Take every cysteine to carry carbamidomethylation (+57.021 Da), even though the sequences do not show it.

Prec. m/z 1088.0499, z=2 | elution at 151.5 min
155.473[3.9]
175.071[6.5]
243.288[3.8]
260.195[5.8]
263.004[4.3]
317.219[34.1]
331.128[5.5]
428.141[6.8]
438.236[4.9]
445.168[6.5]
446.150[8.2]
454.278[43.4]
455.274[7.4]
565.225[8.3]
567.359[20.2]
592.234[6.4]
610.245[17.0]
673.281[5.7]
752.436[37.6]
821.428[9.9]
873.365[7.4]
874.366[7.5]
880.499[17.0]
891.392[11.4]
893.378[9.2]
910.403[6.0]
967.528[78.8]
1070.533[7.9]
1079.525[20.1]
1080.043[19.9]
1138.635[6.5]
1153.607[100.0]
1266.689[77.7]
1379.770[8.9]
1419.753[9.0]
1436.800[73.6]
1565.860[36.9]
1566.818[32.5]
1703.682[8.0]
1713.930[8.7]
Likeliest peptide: SSSSNFEGLLWSQGQLHGLK 99%
PTMs: none
Formula: C96H147N27O31
Monoisotopic mass: 2174.0756 Da
Error: +4.4 ppm
Share of listed intensity explained: 79%
Taxon: Homo sapiens
Neutral mass: 2174.085 Da
Residues the ladder does not order: S3-F6, G14-Q15, L19-K20
Marked peaks: 175.071 is b2, 260.195 is y2, 317.219 is y3, 331.128 is b4-H2O, 445.168 is b5-H2O, 446.150 is b5-NH3, 454.278 is y4, 567.359 is y5, 592.234 is b6-H2O, 610.245 is b6, 752.436 is y7, 880.499 is y8, 891.392 is b9-H2O, 967.528 is y9, 1079.525 is prec-NH3^2, 1153.607 is y10, 1266.689 is y11, 1379.770 is y12, 1419.753 is y13-NH3, 1436.800 is y13, 1565.860 is y14

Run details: The specimen is from Homo sapiens. Sample conditions: strain: K562; treatment: none (nuclear proteome); extract: nuclear extract, FASP digest; method: label-free, SAX fractionation; fraction: SAX pH 5. The technique used to fragment the peptides was HCD.